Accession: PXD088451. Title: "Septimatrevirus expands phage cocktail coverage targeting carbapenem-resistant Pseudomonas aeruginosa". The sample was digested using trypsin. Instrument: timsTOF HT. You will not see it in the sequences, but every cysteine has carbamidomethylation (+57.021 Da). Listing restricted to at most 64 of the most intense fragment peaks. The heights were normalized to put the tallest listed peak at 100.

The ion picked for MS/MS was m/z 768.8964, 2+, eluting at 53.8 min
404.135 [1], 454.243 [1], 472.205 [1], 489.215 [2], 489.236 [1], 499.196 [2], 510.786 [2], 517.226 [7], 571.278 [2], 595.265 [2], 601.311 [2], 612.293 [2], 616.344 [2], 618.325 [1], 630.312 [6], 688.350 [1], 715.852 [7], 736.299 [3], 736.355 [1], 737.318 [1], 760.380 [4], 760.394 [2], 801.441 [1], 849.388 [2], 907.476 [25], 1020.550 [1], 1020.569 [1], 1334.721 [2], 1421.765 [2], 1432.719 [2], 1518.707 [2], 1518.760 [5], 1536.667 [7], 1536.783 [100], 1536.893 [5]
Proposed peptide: DSSNLLPGHGGVLDR - 90%
Modifications: none
Calculated mass: 1535.7692 Da
Cleavages seen: 5 of 14
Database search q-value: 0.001
Fragment matches: 454.243: y(9)^2, 489.236: a(5), 510.786: y(10)^2, 517.226: b(5), 612.293: b(6)-H2O, 616.344: y(6), 630.312: b(6), 760.380: p-NH3^2, 907.476: y(9), 1020.550: y(10), 1334.721: y(13), 1421.765: y(14), 1536.783: p